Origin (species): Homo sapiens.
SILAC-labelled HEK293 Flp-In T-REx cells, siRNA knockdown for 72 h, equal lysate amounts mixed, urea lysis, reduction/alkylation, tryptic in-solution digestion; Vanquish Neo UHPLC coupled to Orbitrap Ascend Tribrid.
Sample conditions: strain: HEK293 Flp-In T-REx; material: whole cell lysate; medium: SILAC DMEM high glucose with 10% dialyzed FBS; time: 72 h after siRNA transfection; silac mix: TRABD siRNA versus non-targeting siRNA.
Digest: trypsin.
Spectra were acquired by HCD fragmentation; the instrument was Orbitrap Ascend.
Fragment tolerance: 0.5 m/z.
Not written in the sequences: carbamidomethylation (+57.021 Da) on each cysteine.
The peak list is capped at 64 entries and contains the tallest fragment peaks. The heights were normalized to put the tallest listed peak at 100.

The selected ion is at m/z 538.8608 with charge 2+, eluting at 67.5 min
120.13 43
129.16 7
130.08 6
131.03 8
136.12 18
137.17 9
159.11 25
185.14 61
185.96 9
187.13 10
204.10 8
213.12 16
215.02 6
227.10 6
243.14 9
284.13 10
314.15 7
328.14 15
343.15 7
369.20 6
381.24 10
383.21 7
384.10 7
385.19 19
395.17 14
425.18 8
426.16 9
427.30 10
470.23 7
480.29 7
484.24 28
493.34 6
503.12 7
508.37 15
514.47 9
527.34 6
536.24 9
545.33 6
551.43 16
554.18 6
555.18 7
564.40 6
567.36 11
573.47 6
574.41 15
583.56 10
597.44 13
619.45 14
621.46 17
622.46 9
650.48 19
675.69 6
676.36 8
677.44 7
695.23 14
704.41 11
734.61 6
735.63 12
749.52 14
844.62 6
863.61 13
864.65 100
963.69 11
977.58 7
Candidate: LVDVVAVILK(+8), probability 99%
Elemental formula: C45[13C]6H93N9[15N]2O13; Share of listed intensity explained: 37%; Cleavages seen: 7 of 9; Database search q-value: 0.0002; Taxon: Homo sapiens
Matched peaks: 381.24 y3; 480.29 y4; 551.43 y5; 650.48 y6; 749.52 y7; 864.65 y8; 963.69 y9; 213.12 b2; 328.14 b3; 427.30 b4; 597.44 b6; 508.37 b5-H2O; 185.14 a2